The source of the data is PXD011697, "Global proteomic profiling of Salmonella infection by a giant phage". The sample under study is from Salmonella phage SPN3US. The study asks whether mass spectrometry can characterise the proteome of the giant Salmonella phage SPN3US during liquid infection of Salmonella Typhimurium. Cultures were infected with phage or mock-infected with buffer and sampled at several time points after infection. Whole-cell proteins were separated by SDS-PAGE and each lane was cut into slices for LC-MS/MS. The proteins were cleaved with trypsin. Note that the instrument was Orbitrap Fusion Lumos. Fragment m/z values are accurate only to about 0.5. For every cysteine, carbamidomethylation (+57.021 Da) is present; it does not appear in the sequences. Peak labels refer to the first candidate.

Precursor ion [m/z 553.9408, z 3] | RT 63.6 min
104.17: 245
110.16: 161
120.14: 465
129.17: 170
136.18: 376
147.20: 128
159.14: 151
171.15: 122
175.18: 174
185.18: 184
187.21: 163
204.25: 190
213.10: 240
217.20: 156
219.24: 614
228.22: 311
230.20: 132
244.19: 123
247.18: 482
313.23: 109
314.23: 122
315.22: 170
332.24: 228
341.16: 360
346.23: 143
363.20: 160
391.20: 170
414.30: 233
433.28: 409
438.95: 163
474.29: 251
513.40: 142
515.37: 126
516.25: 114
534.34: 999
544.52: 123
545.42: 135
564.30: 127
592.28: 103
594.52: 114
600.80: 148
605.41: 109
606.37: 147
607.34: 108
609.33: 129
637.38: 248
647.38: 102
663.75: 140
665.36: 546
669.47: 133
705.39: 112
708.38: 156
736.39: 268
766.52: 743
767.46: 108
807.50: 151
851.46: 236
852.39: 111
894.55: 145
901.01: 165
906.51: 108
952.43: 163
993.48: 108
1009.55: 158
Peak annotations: imm. M at 104.17; imm. F at 120.14; y1-H2O at 129.17; imm. Y at 136.18; y1 at 147.20; y2 at 204.25; y4++ at 217.20; a2 at 219.24; b2 at 247.18; y3-H2O at 314.23; y3-NH3 at 315.22; y3 at 332.24; b3 at 346.23; y4 at 433.28; b4 at 474.29; y5 at 534.34; b11-H2O++ at 605.41; b5 at 637.38; y6-H2O at 647.38; y6 at 665.36; b6 at 708.38; y7 at 736.39; y8 at 851.46; y8 isotope at 852.39; b8-H2O at 906.51; y9 at 952.43
Proposed peptide: FVVQYATDAMTTQGK
Probability: 0.99
Runners-up: none in contention
PTMs: none; Cleavages seen: 13 of 14; Observed mass: 1658.801 Da